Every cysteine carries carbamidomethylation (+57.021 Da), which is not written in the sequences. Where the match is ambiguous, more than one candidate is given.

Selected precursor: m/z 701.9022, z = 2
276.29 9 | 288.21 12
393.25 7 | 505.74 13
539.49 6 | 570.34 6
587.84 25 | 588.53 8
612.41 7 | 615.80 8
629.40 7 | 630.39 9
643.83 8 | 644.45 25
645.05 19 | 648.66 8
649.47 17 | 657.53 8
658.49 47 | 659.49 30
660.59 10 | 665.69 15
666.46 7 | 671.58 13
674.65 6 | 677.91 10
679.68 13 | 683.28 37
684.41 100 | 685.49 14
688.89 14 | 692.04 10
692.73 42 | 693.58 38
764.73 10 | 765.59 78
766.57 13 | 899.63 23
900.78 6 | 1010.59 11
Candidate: DLFQK(+6)PEVSTVK(+6)
Chance of being right: 75%
Not ruled out: other, 25%
What each peak is:
276.29 9 = n/a | 288.21 12 = n/a
393.25 7 = n/a | 505.74 13 = n/a
539.49 6 = y5 | 570.34 6 = n/a
587.84 25 = y10++ | 588.53 8 = n/a
612.41 7 = n/a | 615.80 8 = n/a
629.40 7 = n/a | 630.39 9 = n/a
643.83 8 = n/a | 644.45 25 = y11++
645.05 19 = n/a | 648.66 8 = n/a
649.47 17 = n/a | 657.53 8 = n/a
658.49 47 = n/a | 659.49 30 = n/a
660.59 10 = n/a | 665.69 15 = n/a
666.46 7 = n/a | 671.58 13 = n/a
674.65 6 = n/a | 677.91 10 = n/a
679.68 13 = n/a | 683.28 37 = n/a
684.41 100 = n/a | 685.49 14 = n/a
688.89 14 = n/a | 692.04 10 = n/a
692.73 42 = precursor-H2O++ | 693.58 38 = n/a
764.73 10 = n/a | 765.59 78 = y7
766.57 13 = y7 isotope | 899.63 23 = y8
900.78 6 = y8 isotope | 1010.59 11 = y9-NH3

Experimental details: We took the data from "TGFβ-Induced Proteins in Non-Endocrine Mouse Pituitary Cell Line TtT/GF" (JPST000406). The sample analysed here came from Mus musculus. Sample conditions: strain: TtT/GF; material: cultured cells; silac mix: vehicle (light) and SB431542 TGFβ receptor I inhibitor (heavy); fraction: fraction 10. The proteins had been digested by trypsin. Which instrument? LTQ Orbitrap. Expect fragment mass errors of up to 0.5 m/z.